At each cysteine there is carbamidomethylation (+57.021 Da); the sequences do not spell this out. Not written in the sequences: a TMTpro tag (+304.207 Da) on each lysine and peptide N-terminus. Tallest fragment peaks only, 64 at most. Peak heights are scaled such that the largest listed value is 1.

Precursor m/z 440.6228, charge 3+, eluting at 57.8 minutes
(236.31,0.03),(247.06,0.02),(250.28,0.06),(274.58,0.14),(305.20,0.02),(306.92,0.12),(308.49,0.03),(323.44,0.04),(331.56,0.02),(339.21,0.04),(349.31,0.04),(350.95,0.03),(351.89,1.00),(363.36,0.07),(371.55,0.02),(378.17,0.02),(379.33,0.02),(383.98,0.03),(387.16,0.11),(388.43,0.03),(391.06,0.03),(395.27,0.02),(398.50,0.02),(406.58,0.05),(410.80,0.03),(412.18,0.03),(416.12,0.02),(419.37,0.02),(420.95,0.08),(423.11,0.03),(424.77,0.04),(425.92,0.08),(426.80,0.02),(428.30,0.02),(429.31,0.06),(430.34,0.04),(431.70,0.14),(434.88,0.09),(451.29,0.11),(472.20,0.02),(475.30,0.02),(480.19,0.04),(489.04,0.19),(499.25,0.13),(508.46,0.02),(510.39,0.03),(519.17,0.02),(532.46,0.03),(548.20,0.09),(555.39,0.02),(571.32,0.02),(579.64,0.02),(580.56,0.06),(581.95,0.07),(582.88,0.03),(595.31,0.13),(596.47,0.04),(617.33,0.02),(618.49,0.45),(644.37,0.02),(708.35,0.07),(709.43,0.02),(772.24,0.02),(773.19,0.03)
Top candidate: TLVPGPK
Conf.: likely
Could also be: none
Neutral mass: 1318.847 Da
Ion assignments: 274.58 (y2^2), 351.89 (y4^2), 387.16 (b5^2), 434.88 (p-H2O^3), 451.29 (y1), 548.20 (y2), 618.49 (b3)

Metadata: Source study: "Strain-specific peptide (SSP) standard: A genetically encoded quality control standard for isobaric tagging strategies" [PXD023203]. The material is from Mus musculus. Conditions of this sample: material: liver; mixed channels: liver from 8 mouse strains (129S1/SvImJ, A/J, C57BL/6J, CAST/EiJ, NOD/ShiLtJ, NZO/HlLtJ, PWK/PhJ, WSB/EiJ). The peptides result from digestion with trypsin. Spectra were acquired by CID fragmentation; the instrument was Orbitrap Eclipse. The fragment scans are low resolution (about ±0.5 m/z).